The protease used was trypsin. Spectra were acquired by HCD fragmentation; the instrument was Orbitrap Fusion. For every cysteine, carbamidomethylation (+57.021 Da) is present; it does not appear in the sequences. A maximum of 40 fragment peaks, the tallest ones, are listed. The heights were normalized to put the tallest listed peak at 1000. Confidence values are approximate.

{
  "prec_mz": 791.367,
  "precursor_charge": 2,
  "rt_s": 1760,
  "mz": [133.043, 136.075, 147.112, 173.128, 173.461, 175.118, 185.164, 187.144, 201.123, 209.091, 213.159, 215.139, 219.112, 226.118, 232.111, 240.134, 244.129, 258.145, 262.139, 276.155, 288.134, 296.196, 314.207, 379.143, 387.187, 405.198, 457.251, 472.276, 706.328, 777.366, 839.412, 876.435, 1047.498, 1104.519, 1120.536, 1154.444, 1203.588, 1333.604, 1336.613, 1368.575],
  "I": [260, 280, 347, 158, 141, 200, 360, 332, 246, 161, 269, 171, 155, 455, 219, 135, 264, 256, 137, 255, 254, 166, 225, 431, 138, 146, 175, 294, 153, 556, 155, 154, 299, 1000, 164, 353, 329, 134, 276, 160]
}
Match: FACVGGNVATNAGGMR (99%)
Chemical formula: C64H104N22O21S2
Calculated monoisotopic mass: 1580.7188 Da
Explained intensity: 34%
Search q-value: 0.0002
Neutral mass: 1580.719 Da
Stretches of unproven order: F1-A2, G6-N7, T10-M15
Annotated peaks:
133.04 imm C(cam)
175.12 y1
219.11 b2
379.14 b3
706.33 y7
777.37 y8
876.44 y9
1047.50 y11
1104.52 y12
1203.59 y13